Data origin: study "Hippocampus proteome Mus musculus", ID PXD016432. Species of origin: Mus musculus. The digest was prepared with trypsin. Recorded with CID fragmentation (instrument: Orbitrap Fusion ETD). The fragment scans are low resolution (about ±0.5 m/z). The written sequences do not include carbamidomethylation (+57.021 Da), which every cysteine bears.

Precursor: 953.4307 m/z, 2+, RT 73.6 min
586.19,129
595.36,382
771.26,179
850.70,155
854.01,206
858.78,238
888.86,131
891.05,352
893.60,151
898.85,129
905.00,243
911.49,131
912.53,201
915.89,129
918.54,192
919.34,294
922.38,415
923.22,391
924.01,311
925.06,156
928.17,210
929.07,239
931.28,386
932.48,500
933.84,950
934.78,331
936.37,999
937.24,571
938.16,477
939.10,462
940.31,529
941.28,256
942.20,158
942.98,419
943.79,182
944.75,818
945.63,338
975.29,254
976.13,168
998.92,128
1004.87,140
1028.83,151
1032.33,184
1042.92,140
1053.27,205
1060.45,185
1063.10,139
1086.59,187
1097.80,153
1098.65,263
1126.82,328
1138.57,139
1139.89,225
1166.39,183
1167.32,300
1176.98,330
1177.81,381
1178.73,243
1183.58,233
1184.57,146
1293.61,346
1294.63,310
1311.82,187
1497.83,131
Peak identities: 595.36 y4, 940.31 y7 +MTI, 1183.58 y10 +DGA, 1497.83 b13, 1293.61 b12-H2O, 944.75 prec-H2O++, 941.28 y7 13C, 1184.57 y10 13C, 1294.63 b12-H2O 13C
Peptide call: (carb)-FCTTGIDGAMTIWDFK
Probability correct: 0.40
Other possibilities: n/a
Neutral mass: 1904.847 Da